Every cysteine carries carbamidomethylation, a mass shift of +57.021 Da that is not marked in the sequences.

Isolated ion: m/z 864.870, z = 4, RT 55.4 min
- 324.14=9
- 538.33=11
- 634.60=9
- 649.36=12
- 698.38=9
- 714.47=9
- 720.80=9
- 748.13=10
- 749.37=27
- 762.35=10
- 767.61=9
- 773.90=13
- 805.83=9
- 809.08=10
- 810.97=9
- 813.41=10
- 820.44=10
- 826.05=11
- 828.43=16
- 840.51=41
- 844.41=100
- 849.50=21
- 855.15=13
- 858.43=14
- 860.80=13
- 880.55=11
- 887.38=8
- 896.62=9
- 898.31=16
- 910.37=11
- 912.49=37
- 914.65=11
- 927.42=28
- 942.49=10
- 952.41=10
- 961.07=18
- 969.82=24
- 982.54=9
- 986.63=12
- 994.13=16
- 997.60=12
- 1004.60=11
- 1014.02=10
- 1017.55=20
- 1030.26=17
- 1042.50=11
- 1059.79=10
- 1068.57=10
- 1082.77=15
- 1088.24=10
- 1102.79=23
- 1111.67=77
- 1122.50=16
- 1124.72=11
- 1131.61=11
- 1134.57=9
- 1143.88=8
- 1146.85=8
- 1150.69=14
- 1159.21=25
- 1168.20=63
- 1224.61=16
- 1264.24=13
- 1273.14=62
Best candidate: YCLTPNYPIIGEDEDQYNHSHHNFYNSE (probable, 90%)
Elemental formula: C152H206N40O52S | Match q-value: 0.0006 | From protein: Calponin (CNN1, A0ABM5FQM1)
Peak identities:
324.14	b2
538.33	b4
749.37	b6
896.62	y14 2+
910.37	y7
912.49	b7
961.07	y15 2+
1111.67	y18 2+
1122.50	b9
1134.57	y9
1168.20	y19 2+
1224.61	y20 2+
1273.14	y21 2+

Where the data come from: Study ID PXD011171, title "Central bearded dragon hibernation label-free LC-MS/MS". Sample: Pogona vitticeps. Enzymatic digestion was performed using trypsin. MS instrument: Orbitrap Fusion Lumos. Fragment tolerance: 0.5 m/z.